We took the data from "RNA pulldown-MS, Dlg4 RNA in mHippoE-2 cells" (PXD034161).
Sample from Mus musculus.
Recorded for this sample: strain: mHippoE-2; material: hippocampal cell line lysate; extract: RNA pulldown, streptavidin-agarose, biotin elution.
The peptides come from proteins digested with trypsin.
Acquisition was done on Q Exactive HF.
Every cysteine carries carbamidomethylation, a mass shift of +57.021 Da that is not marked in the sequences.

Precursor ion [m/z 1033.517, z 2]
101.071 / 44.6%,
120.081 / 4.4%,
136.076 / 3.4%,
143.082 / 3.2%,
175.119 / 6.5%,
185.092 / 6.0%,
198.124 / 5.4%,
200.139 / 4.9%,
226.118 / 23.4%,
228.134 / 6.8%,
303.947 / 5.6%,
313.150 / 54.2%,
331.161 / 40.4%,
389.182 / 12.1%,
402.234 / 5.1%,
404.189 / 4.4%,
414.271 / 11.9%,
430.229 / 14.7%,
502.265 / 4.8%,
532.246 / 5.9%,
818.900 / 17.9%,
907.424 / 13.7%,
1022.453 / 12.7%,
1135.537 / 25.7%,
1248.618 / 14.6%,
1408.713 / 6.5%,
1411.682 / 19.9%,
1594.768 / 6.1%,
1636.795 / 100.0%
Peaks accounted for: [(101.071, "imm Q"), (120.081, "imm F"), (136.076, "imm Y"), (175.119, "y1"), (185.092, "b2-H2O"), (198.124, "internal-PQ-CO"), (200.139, "internal-QV-CO"), (226.118, "internal-PQ"), (228.134, "internal-QV"), (313.150, "b3-H2O"), (331.161, "b3"), (389.182, "internal-PQY"), (402.234, "a4"), (404.189, "y3"), (430.229, "b4"), (502.265, "internal-PQYI"), (532.246, "y4"), (818.900, "y13 2+"), (907.424, "y7"), (1022.453, "y8"), (1135.537, "y9"), (1248.618, "y10"), (1411.682, "y11"), (1636.795, "y13")]
Potential peptides:
1) TTQVPQYILDDFIQNDR, probability 99%
Molecular formula: C91H140N24O31
Theoretical neutral mass: 2065.0116 Da
Share of listed intensity explained: 93%
Protein match: ATP-dependent RNA helicase A (Dhx9, O70133)
Residues: 420-436
Observed mass: 2065.019 Da
Stretches of unproven order: T1-Q3, P5-Q6, D11-I13, N15-D16